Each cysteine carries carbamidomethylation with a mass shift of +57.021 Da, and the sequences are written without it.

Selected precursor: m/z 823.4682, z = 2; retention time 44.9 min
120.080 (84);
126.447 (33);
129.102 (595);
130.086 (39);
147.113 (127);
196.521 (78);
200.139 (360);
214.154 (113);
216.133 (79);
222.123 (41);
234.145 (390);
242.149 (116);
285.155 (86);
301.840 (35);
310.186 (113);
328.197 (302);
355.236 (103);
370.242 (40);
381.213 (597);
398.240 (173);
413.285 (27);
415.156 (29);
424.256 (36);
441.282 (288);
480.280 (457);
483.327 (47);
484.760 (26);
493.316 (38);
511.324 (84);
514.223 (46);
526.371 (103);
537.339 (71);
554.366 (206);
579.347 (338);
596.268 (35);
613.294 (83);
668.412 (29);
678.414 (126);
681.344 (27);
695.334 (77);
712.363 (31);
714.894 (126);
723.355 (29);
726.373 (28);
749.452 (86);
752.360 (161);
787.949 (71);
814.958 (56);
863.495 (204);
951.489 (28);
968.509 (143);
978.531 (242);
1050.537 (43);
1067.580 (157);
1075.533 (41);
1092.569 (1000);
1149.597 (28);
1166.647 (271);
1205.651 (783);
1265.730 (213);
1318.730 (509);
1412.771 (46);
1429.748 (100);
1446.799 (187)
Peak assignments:
- y1 +K, 147.113
- y2 +S, 234.145
- y3 +F, 381.213
- y4 +V, 480.280
- y5 +V, 579.347
- y6 +V, 678.414
- y7 +A, 749.452
- y8 +N, 863.495
- y9 +D, 978.531
- y10 +N, 1092.569
- y11 +I, 1205.651
- y12 +L, 1318.730
- y13 +Q, 1446.799
- y14²⁺ +K, 787.949
- b2 +AK, 200.139
- b3 +Q, 328.197
- b4 +L, 441.282
- b5 +I, 554.366
- b6 +N, 668.412
- b9 +DNA, 968.509
- b9²⁺, 484.760
- b10 +V, 1067.580
- b11 +V, 1166.647
- b12 +V, 1265.730
- b13 +F, 1412.771
- y1-H2O, 129.102
- y1-NH3, 130.086
- y2-H2O, 216.133
- y10-NH3, 1075.533
- y13-NH3, 1429.748
- y13-H2O²⁺, 714.894
- b3-H2O, 310.186
- b4-NH3, 424.256
- b5-NH3, 537.339
- b9-NH3, 951.489
- b10-NH3, 1050.537
- a4, 413.285
- a5, 526.371
- precursor-NH3²⁺, 814.958
- int QL-CO, 214.154
- int QL, 242.149
- int NAV, 285.155
- int QLI, 355.236
- int KQL, 370.242
- int NDNA, 415.156
- int KQLI, 483.327
- F immonium, 120.080
Leading candidate: AKQLINDNAVVVFSK
Confidence: high, 99%
Calculated monoisotopic mass: 1644.9199 Da
Mass error: +1.2 ppm
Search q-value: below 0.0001
Protein match: Glutaredoxin domain-containing protein (SMACR_03922, A0A8S9A1F4)
Residues: 96-110
Precursor neutral mass: 1644.922 Da

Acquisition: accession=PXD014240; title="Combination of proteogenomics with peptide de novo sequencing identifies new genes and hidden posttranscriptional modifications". Source species: Sordaria macrospora. The sample: strain: R19027 (wild type); genotype: wild type; genome: PRJNA391581; material: mycelium; time: 7 days; medium: BMM liquid medium; method: trypsin digestion, pH 8. Enzymatic digestion was performed using trypsin.